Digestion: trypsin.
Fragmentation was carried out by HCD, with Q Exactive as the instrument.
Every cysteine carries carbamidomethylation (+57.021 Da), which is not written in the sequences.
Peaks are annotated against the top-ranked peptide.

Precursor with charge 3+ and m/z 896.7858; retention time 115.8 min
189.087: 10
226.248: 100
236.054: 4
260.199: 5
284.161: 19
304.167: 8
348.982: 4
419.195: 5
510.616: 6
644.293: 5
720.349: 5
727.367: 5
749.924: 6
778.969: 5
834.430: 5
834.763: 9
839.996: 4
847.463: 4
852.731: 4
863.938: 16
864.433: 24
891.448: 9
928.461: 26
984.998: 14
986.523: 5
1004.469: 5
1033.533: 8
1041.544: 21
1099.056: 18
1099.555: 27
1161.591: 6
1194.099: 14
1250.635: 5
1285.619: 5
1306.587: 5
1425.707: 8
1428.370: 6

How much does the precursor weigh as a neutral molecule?
2687.336 Da, which is the difference m/z − 1.00728 multiplied by 3.

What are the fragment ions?
189.087: b2, 260.199: y2, 284.161: b3-H2O, 304.167: internal LW[Trp->Kynurenin], 419.195: internal LW[Trp->Kynurenin]D, 863.938: y15^2, 864.433: y15^2+i, 928.461: y16^2, 984.998: y17^2, 1033.533: y9, 1041.544: y18^2, 1099.056: y19^2, 1099.555: y19^2+i, 1161.591: y10, 1194.099: y20^2, 1250.635: y21^2, 1425.707: y12

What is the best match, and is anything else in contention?
1. TSLW[Trp->Kynurenin]DLLESTLTYQHTTYAEAIK (confidence 0.90)

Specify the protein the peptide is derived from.
UDP-D-apiose/UDP-D-xylose synthase 2 (AXS2, Q9SGE0), residues 358 to 380 (other genes whose proteins hold it: 1).

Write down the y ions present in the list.
y2, y9, y10, y12, y15, y16, y17, y18, y19, y20 and y21.

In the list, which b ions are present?
b2.